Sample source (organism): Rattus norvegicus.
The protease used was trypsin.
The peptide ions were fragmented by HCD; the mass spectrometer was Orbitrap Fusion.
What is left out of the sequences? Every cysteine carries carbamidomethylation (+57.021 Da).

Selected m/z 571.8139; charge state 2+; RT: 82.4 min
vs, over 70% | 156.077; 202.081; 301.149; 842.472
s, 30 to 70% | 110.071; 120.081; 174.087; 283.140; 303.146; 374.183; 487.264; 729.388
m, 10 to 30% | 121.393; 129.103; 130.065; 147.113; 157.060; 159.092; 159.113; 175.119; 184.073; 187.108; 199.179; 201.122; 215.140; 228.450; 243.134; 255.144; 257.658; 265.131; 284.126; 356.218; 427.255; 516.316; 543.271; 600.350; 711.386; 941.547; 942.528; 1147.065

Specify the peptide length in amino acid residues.
Length: 10 residues.

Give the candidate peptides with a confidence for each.
NSVLEIIAFH
Chance of being right: 99%

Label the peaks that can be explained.
imm(H) at 110.071; imm(F) at 120.081; y1 at 156.077; internal SV-CO at 159.113; a2 at 174.087; b2-H2O at 184.073; internal SV at 187.108; b2 at 202.081; internal LE-CO at 215.140; internal LE at 243.134; b3-H2O at 283.140; b3-NH3 at 284.126; b3 at 301.149; y2 at 303.146; internal LEI at 356.218; y3 at 374.183; internal EIIA at 427.255; y4 at 487.264; b5 at 543.271; y5 at 600.350; y6-H2O at 711.386; y6 at 729.388; y7 at 842.472; y8 at 941.547